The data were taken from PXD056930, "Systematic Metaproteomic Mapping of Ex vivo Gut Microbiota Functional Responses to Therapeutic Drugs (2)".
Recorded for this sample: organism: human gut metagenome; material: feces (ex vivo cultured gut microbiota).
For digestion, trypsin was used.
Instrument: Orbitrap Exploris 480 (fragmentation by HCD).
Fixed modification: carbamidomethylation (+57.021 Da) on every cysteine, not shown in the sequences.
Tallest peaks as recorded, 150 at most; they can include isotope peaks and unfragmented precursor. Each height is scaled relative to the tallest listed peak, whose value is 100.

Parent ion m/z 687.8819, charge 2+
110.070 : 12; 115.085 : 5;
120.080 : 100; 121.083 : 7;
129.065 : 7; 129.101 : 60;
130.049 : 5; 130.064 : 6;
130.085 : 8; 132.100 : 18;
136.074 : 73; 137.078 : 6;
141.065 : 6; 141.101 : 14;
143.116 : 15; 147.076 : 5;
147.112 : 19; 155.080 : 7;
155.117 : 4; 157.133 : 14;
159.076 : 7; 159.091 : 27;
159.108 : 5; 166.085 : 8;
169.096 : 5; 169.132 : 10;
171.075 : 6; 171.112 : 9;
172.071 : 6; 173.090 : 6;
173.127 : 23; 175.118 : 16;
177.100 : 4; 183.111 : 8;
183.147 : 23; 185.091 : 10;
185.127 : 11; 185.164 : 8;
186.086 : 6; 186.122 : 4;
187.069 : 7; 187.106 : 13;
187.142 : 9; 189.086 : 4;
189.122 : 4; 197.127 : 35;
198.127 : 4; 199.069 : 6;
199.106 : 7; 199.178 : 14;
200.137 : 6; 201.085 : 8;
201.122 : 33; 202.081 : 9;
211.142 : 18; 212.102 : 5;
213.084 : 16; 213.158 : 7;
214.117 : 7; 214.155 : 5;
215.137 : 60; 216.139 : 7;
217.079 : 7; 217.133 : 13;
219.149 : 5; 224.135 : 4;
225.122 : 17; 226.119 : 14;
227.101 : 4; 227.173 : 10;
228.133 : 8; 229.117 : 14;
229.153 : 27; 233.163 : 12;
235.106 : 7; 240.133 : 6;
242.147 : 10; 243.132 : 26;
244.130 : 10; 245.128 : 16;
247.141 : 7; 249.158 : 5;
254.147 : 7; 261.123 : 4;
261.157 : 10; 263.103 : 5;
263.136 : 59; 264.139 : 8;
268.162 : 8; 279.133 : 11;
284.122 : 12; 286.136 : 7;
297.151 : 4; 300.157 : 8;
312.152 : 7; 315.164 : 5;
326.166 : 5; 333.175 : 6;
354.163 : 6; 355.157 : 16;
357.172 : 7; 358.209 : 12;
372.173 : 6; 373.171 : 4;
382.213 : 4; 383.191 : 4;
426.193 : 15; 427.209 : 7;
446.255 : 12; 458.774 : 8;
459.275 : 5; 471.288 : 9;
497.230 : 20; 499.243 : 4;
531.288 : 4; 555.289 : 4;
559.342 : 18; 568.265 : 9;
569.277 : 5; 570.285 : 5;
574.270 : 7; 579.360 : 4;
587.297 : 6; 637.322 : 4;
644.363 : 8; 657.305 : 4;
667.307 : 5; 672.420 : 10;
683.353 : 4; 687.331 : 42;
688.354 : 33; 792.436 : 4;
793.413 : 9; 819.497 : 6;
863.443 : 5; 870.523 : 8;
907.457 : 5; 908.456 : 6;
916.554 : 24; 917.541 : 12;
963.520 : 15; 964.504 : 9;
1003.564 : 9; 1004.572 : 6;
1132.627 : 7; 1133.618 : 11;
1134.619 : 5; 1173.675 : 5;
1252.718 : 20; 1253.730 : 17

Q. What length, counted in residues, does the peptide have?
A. 12 residues.

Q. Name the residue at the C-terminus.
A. K, that is, lysine.

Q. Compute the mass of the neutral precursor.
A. 1373.749 Da [(m/z − 1.00728) × 2].

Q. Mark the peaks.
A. 120.08 -> imm. F; 215.14 -> a2; 129.10 -> y1-18; 243.13 -> b2; 916.55 -> y8; 147.11 -> y1; 559.34 -> y5; 225.12 -> b2-18; 358.21 -> int. PFI; 446.26 -> y4; 672.42 -> y6; 244.13 -> y2-18; 1003.56 -> y9; 458.77 -> y8(2+); 130.09 -> y1-17; 216.14 -> a2 iso1; 1132.63 -> y10; 121.08 -> imm. F iso1; 333.18 -> y3; 372.17 -> b3; 354.16 -> b3-18; 1004.57 -> y9 iso1; 819.50 -> y7; 315.16 -> y3-18; 459.28 -> y8(2+) iso1

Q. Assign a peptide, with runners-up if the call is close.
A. ELESPFILLADK (very high, 99%)

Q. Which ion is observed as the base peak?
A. The peak at m/z 120.080 comes from imm. F, that is, the immonium ion of phenylalanine.

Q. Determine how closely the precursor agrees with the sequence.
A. Error +3.6 ppm vs. calculated m/z 687.8794.